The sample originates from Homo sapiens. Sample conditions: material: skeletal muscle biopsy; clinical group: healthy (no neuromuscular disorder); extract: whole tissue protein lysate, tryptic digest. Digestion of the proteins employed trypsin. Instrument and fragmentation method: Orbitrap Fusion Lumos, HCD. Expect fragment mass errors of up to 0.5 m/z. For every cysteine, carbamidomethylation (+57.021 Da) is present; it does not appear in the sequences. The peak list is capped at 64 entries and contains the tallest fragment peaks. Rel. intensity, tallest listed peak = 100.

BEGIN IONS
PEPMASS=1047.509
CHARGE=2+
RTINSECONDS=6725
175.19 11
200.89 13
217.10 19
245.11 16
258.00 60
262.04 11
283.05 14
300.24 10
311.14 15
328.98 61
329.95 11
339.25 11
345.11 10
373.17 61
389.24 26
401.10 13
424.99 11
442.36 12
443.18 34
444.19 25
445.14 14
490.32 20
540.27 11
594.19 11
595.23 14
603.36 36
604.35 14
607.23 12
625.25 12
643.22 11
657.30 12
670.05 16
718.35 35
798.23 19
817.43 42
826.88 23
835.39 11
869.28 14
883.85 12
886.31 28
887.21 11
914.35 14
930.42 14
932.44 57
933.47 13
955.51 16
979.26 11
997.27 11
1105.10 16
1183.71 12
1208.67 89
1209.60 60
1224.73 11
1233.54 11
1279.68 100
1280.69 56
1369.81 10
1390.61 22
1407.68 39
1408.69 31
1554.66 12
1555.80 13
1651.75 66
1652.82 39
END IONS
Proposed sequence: [Formyl]-GDGANPFQAYLDVDLTLTR (confidence 0.65)
Observed mass: 2093.003 Da
Explained peaks: 175.19 y1+ | 389.24 y3+ | 490.32 y4+ | 603.36 y5+ | 718.35 y6+ | 817.43 y7+ | 932.44 y8+ | 1208.67 y10+ | 1279.68 y11+ | 1407.68 y12+ | 1554.66 y13+ | 1651.75 y14+ | 826.88 y14++ | 200.89 b2+ | 258.00 b3+ | 328.98 b4+ | 443.18 b5+ | 540.27 b6+ | 886.31 b9+ | 914.35 y8-H2O+ | 1390.61 y12-NH3+ | 311.14 b4-H2O+ | 670.05 b7-NH3+ | 798.23 b8-NH3+ | 869.28 b9-NH3+ | 604.35 y5+ 13C | 887.21 b9+ 13C | 933.47 y8+ 13C | 1209.60 y10+ 13C | 1280.69 y11+ 13C | 1408.69 y12+ 13C | 1555.80 y13+ 13C | 1652.82 y14+ 13C